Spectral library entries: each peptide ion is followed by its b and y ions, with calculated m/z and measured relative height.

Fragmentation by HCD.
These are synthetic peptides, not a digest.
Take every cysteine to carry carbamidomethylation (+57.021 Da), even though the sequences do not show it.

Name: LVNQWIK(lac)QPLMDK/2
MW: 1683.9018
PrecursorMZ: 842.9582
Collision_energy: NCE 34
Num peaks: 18
147.11 11 y1
213.16 18 b2
262.14 18 y2
327.20 11 b3
393.18 21 y3
455.26 9 b4
506.26 4 y4
603.32 100 y5
615.83 1 y9++
641.34 11 b5
731.38 10 y6
754.42 3 b6
931.49 40 y7
954.54 1 b7
1044.58 36 y8
1230.66 31 y9
1358.71 3 y10
1472.76 6 y11

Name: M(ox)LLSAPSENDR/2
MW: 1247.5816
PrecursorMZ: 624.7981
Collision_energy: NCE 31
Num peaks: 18
175.12 88 y1
261.13 78 b2
290.15 10 y2
359.16 9 y6++
374.21 55 b3
404.19 4 y3
438.20 5 y8++
461.24 6 b4
532.28 2 b5
620.26 9 y5
629.33 2 b6
717.32 70 y6
788.35 23 y7
875.39 100 y8
959.45 2 b9
988.47 42 y9
1074.48 6 b10
1101.55 5 y10

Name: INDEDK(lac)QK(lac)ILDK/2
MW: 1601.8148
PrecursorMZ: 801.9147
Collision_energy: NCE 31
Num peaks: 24
147.11 64 y1
228.13 92 b2
262.14 100 y2
343.16 26 b3
375.22 88 y3
472.20 19 b4
488.31 41 y4
558.26 3 b8++
587.23 12 b5
630.84 1 y9++
688.35 4 y10++
688.42 58 y5
745.37 4 y11++
787.35 14 b6
816.48 45 y6
915.41 18 b7
1016.60 28 y7
1115.52 11 b8
1131.63 30 y8
1228.61 4 b9
1260.67 30 y9
1375.70 42 y10
1456.72 1 b11
1489.74 14 y11

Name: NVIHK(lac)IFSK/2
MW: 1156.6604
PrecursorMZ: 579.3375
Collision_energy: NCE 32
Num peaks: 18
147.11 27 y1
214.12 100 b2
234.14 62 y2
327.20 12 b3
332.69 1 b5++
381.21 21 y3
389.23 2 b6++
416.24 22 y6++
464.26 21 b4
472.78 48 y7++
494.30 19 y4
522.32 22 y8++
664.38 15 b5
694.41 40 y5
777.46 21 b6
831.47 82 y6
924.53 8 b7
944.56 67 y7

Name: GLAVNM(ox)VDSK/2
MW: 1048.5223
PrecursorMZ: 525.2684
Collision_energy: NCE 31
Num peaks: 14
147.11 61 y1
171.11 100 b2
234.14 22 y2
242.15 57 b3
341.22 7 b4
349.17 13 y3
355.16 11 y6++
440.22 5 y8++
448.24 11 y4
455.26 1 b5
595.28 7 y5
709.32 51 y6
808.39 21 y7
879.42 24 y8

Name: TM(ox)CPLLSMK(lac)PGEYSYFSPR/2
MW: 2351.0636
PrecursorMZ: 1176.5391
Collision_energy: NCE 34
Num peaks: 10
175.12 18 y1
249.09 13 b2
272.17 14 y2
359.20 10 y3
919.43 7 y7
1202.55 100 y10
1402.66 25 y11
1620.74 42 y13
1733.82 13 y14
1943.96 11 y16

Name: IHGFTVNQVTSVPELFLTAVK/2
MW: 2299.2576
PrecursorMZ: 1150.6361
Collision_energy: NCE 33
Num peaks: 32
147.11 23 y1
246.18 20 y2
251.15 91 b2
308.17 57 b3
317.22 17 y3
418.27 39 y4
455.24 24 b4
531.35 22 y5
549.29 3 b10++
556.29 16 b5
642.34 4 b12++
655.36 29 b6
678.42 19 y6
769.40 17 b7
791.50 13 y7
897.46 29 b8
996.53 31 b9
1017.60 100 y9
1094.09 5 y20++
1097.57 12 b10
1116.67 11 y10
1184.61 10 b11
1203.70 14 y11
1283.67 39 b12
1304.75 32 y12
1403.81 15 y13
1509.77 6 b14
1531.87 4 y14
1622.85 4 b15
1645.92 13 y15
1744.98 5 y16
1846.03 4 y17

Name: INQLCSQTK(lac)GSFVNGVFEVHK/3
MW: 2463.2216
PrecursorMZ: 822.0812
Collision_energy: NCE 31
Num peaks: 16
147.11 40 y1
228.13 39 b2
284.17 73 y2
356.19 68 b3
383.24 26 y3
408.22 12 y7++
465.25 8 y8++
469.28 43 b4
512.28 6 y4
588.31 3 y10++
659.35 33 y5
660.34 18 y12++
758.42 14 y6
810.92 35 y14++
815.44 36 y7
929.48 100 y8

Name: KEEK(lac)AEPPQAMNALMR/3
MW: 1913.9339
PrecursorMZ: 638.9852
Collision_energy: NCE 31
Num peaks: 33
175.12 32 y1
258.14 12 b2
294.16 21 b4++
306.16 13 y2
329.67 1 b5++
368.19 2 y6++
387.19 15 b3
394.20 11 b6++
403.70 1 y7++
419.24 9 y3
442.72 21 b7++
467.73 1 y8++
490.28 19 y4
491.25 26 b8++
516.26 32 y9++
555.28 7 b9++
564.79 89 y10++
587.30 30 b4
590.80 14 b10++
604.32 47 y5
629.31 2 y11++
656.32 4 b11++
658.34 28 b5
735.36 44 y6
787.38 100 b6
806.40 71 y7
884.44 8 b7
934.46 17 y8
981.49 1 b8
1031.51 38 y9
1109.55 5 b9
1128.57 5 y10
1180.58 4 b10

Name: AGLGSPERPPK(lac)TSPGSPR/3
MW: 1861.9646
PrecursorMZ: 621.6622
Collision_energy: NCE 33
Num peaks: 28
129.07 2 b2
175.12 4 y1
242.15 4 b3
257.14 2 y5++
272.17 1 y2
299.17 2 b4
300.66 1 y6++
359.20 1 y3
386.20 2 b5
416.23 1 y4
483.26 2 b6
499.77 1 y9++
513.28 8 y5
548.29 5 y10++
626.34 5 y11++
690.87 5 y12++
701.36 4 y7
724.38 1 b14++
739.39 100 y13++
768.40 1 b8
782.91 26 y14++
796.41 2 b16++
811.42 79 y15++
867.96 4 y16++
896.47 4 y17++
901.47 1 y8
1095.58 10 y10
1350.70 1 b13

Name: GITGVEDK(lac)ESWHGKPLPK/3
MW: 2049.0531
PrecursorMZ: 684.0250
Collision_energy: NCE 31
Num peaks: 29
147.11 32 y1
171.11 97 b2
179.13 1 y3++
244.17 100 y2
272.16 28 b3
329.18 18 b4
357.25 11 y3
388.74 6 y7++
428.25 12 b5
436.72 1 b8++
454.30 36 y4
525.30 9 y9++
582.40 5 y5
637.80 3 b11++
639.42 29 y6
689.88 29 y11++
747.39 27 y12++
776.48 28 y7
811.91 86 y13++
847.41 13 b15++
861.45 22 y14++
872.44 1 b8
889.96 53 y15++
940.48 77 y16++
952.48 3 b17++
962.56 6 y8
1049.59 19 y9
1178.63 13 y10
1622.82 4 y13

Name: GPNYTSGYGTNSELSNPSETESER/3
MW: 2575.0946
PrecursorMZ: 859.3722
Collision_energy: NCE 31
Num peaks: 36
155.08 5 b2
175.12 11 y1
269.12 11 b3
304.16 3 y2
375.67 1 y6++
391.19 11 y3
419.18 1 y7++
432.19 8 b4
467.71 36 y8++
520.24 6 y4
524.73 4 y9++
533.24 7 b5
568.25 2 y10++
620.27 2 b6
621.28 20 y5
677.29 3 b7
689.31 2 y12++
750.33 14 y6
837.36 19 y7
840.35 7 b8
897.37 3 b9
934.41 100 y8
998.42 1 b10
1022.44 1 y19++
1048.45 17 y9
1112.46 2 b11
1135.49 23 y10
1199.50 3 b12
1211.52 1 y22++
1248.57 7 y11
1328.54 8 b13
1377.61 1 y12
1441.62 2 b14
1464.64 1 y13
1528.66 1 b15
1642.70 2 b16